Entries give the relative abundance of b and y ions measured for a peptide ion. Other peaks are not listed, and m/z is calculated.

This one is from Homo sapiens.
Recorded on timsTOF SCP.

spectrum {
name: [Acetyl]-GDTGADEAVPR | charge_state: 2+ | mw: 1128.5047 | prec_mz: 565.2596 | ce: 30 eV
272.172(71) (y(2)+), 316.114(96) (b(3)+), 373.135(62) (b(4)+), 686.347(84) (y(6)+)
757.384(51) (y(7)+), 814.405(100) (y(8)+)
}

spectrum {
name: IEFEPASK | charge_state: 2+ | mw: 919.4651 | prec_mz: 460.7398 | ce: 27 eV
234.145(37) (y(2)+), 305.182(77) (y(3)+), 390.202(100) (b(3)+), 402.235(72) (y(4)+)
531.277(72) (y(5)+), 678.346(92) (y(6)+), 807.388(72) (y(7)+)
}

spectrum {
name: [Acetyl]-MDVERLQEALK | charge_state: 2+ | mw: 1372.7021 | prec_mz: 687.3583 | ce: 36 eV
260.197(100) (y(2)+), 289.085(87) (b(2)+), 331.234(71) (y(3)+), 388.154(64) (b(3)+)
460.277(81) (y(4)+), 673.297(81) (b(5)+), 701.419(65) (y(6)+), 786.381(60) (b(6)+)
857.520(99) (y(7)+), 914.440(68) (b(7)+), 986.563(63) (y(8)+), 1114.520(25) (b(9)+)
1227.604(26) (b(10)+)
}